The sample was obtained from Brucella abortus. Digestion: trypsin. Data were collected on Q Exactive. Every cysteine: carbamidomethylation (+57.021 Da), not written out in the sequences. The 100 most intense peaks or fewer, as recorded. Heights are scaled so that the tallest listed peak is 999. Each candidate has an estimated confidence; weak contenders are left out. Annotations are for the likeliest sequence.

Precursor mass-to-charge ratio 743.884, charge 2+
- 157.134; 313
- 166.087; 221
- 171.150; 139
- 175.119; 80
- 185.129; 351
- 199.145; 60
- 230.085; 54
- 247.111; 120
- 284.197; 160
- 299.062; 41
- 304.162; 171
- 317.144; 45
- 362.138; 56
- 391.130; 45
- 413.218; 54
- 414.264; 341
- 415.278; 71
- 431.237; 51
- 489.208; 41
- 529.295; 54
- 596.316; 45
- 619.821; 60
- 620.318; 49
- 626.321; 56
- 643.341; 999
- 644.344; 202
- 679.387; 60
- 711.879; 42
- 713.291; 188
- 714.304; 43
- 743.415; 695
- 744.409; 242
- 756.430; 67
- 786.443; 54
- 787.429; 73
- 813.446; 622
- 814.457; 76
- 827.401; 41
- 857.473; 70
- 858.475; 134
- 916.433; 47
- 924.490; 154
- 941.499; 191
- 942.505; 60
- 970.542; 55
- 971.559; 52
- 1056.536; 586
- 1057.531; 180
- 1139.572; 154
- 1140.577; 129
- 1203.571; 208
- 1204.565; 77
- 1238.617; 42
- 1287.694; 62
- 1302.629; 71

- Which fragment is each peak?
  a2 = 157.134, y1 = 175.119, b2 = 185.129, int VM[+15.9949] = 247.111, b3 = 284.197, y2 = 304.162, int VM[+15.9949]D = 362.138, int M[+15.9949]DQ = 391.130, b4-H2O = 413.218, b4 = 431.237, y5-NH3 = 626.321, y5 = 643.341, y5 isotope = 644.344, prec-CH4SO++ = 711.879, y6 = 756.430, y7 = 813.446, b8-NH3 = 827.401, y8-NH3 = 924.490, y8 = 941.499, y8 isotope = 942.505, y9 = 1056.536, y9 isotope = 1057.531, y10-CH4SO = 1139.572, y10-CH4SO isotope = 1140.577, y10 = 1203.571, y10 isotope = 1204.565, y11 = 1302.629

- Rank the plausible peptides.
  AIVM[+15.9949]DQGLPLEER (confidence 99%)

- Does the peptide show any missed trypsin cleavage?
  Zero missed sites.